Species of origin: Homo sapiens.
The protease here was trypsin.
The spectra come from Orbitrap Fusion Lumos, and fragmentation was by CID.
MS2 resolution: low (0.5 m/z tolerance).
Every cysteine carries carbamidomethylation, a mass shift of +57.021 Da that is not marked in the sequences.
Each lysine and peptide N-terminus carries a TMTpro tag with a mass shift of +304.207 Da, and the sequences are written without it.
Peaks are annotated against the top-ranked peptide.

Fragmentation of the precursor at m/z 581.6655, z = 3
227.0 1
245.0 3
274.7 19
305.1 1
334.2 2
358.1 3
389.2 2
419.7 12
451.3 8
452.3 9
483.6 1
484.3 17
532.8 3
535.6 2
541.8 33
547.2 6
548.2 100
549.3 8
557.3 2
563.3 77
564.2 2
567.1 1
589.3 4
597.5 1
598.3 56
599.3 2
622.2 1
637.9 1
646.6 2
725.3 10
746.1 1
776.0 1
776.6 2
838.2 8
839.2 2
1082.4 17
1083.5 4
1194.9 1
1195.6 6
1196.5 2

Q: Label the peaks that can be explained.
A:
- 451.3: y1+
- 548.2: y2+
- 274.7: y2++
- 452.3: b1+
- 725.3: b4+
- 838.2: b5+
- 419.7: b5++
- 484.3: b6++
- 1082.4: b7+
- 541.8: b7++
- 1195.6: b8+
- 598.3: b8++
- 532.8: b7-H2O++
- 549.3: y2+ isotope
- 839.2: b5+ isotope
- 1083.5: b7+ isotope
- 1196.5: b8+ isotope

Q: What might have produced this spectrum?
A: FDSALEDLPK
ID confidence: 99%

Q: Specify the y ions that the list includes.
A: y1 and y2.

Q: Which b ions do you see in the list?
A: b1, b4, b5, b6, b7 and b8.

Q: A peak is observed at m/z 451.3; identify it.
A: m/z 451.3 corresponds to y1+, i.e. the last residue (K), charge 1+.

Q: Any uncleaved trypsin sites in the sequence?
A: No missed cleavages.